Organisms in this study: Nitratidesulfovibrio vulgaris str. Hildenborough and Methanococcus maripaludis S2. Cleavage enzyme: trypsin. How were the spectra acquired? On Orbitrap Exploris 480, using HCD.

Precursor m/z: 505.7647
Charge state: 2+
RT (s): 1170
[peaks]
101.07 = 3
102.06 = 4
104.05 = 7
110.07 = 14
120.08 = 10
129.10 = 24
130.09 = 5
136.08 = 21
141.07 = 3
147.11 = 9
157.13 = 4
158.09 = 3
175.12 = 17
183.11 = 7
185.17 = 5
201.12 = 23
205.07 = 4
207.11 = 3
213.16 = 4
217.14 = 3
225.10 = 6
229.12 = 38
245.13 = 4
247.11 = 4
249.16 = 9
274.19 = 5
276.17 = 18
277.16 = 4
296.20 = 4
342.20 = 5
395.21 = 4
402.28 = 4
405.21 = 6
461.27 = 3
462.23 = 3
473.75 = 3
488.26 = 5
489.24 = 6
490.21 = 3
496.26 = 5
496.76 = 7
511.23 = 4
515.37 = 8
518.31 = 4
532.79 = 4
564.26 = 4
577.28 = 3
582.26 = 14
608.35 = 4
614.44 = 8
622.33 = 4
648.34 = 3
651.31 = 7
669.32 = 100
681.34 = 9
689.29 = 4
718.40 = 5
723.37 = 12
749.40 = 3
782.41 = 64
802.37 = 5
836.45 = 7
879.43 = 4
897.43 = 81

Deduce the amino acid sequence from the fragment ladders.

From precursor m/z 505.7647 and charge 2+, the neutral mass comes to 1009.515 Da.

y-ion series, C-terminus onward, starting at 19.018 (water plus a proton):
y1 175.12: +156.10 = R
y2 276.17: +101.05 = T
y3 405.21: +129.04 = E
y5 669.32: +264.11 = a gap (could be T + Y, in either order)
y6 782.41: +113.09 = L/I
y7 897.43: +115.02 = D
From the final y ion to the whole peptide (MH+): 113.09 = L/I

b ions, from the N-terminus, starting at a proton (1.007):
b2 229.12: +228.11 = a gap (could be D + L/I, or E + V, or M + P, in either order)
b3 342.20: +113.08 = L/I

These steps get as far as LDL[gap 264.11]ETR, leaving the gaps open. Mass does not tell L from I, so L stands for either.

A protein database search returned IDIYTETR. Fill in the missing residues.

264.11 Da is YT, whose residues add up to 264.111.
Peptide mass: 1009.508 Da (calculated).

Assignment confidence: very strong
Explained peaks:
102.06,imm E
136.08,imm Y
158.09,y1-NH3+
175.12,y1+
201.12,a2+
229.12,b2+
276.17,y2+
342.20,b3+
405.21,y3+
496.76,precursor-H2O++
651.31,y5-H2O+
669.32,y5+
782.41,y6+
879.43,y7-H2O+
897.43,y7+
Likely interfering peptide: SHSAAGAVIDFAKDK [z=3] - y1+ 147.11, b2+ 225.10, y4+ 461.27, b6+ 511.23, b7+ 582.26, y5+ 608.35, b8+ 681.34, y6+ 723.37, y7+ 836.45